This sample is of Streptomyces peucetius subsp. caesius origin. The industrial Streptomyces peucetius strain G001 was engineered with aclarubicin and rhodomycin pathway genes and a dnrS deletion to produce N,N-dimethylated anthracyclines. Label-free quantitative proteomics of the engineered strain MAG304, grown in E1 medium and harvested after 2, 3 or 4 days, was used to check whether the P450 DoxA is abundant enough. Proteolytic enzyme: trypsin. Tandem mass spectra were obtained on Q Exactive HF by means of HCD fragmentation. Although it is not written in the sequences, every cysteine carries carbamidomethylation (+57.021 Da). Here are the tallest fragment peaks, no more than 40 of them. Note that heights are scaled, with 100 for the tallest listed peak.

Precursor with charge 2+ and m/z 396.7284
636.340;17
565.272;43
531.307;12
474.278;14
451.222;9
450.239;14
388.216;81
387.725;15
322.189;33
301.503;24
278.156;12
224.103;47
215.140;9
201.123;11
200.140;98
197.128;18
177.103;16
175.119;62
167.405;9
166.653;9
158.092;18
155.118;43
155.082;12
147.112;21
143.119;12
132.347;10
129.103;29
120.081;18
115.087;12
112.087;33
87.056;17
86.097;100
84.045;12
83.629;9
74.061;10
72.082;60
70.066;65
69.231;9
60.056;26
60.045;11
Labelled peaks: 60.045 is imm S | 86.097 is imm L/I | 112.087 is imm R-NH3 | 120.081 is imm F | 158.092 is y1-NH3 | 175.119 is y1 | 387.725 is p-H2O²⁺ | 388.216 is p-NH3²⁺ | 474.278 is b4 | 531.307 is b5 | 636.340 is y6
Top candidate: RGLFGSR - 0.90
Modified residues: none; Molecular formula: C34H57N13O9; Backbone bonds with an ion: 4 of 6; Source protein: TerD family protein (OGH68_08500, A0ABY6I3G1); Location: 36-42; Organism: Streptomyces peucetius; Observed mass: 791.442 Da; Order not fixed by the main ion series: G2-F4